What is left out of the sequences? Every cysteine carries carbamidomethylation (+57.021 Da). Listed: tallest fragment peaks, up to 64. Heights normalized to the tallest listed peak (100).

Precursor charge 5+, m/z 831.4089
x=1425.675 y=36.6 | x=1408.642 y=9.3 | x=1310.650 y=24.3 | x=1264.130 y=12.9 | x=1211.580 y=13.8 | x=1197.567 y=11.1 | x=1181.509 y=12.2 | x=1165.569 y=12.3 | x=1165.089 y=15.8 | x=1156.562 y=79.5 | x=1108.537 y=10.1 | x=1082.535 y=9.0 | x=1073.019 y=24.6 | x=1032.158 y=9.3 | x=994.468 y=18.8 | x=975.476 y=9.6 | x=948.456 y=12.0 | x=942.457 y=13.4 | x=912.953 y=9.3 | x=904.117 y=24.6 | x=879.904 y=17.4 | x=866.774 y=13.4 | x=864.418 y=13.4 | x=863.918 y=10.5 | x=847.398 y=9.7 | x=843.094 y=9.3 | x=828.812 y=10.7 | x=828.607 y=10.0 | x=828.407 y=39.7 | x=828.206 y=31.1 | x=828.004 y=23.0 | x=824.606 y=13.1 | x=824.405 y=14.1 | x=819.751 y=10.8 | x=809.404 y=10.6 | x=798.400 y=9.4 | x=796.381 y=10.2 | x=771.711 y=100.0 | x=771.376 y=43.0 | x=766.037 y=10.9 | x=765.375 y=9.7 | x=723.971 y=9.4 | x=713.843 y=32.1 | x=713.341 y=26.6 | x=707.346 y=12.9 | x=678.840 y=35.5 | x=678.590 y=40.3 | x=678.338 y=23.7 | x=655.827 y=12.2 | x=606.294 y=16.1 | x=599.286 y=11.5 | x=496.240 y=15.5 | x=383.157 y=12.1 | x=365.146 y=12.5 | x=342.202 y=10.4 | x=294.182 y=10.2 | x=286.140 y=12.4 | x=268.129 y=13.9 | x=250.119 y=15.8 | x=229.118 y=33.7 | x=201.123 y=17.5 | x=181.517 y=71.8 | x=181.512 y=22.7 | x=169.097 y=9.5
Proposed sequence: VEISAQNHNFAVDPSTLPAGVEVTHINLNDGTCAGMVFK (prob. 60%)
Interpreted peaks: 294.182 y2, 1165.569 y22^2, 948.456 y27^3, 229.118 b2, 342.202 b3, 1211.580 b11, 606.294 b11^2, 1310.650 b12, 655.827 b12^2, 1425.675 b13, 713.341 b13^2, 1181.509 y11-H2O, 994.468 y18-H2O^2, 1073.019 y20-NH3^2, 1108.537 y21-NH3^2, 1156.562 y22-H2O^2, 1264.130 y24-NH3^2, 1408.642 b13-NH3, 796.381 b15-H2O^2, 847.398 b16-NH3^2, 201.123 a2, 828.004 p-NH3^5, 286.140 int AVD, 713.843 b13^2 M+1, 828.206 p-NH3^5 M+1, 828.407 p-NH3^5 M+2, 828.607 p-NH3^5 M+3

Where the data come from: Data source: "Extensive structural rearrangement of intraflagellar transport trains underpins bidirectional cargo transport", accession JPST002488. The sample analysed here came from Chlamydomonas reinhardtii. The sample: strain: CC-4422 (dhc1b-3, mt+); genotype: dhc1b-3 temperature-sensitive dynein-2 heavy chain mutant; material: cilia; treatment: 34 °C for 10 hours, in situ DSSO cross-linking; medium: Tris-acetate-phosphate (TAP); extract: DSSO cross-linked peptides, size exclusion chromatography fraction; fraction: SEC B2. Cleaved with trypsin. Data acquired on Orbitrap Eclipse.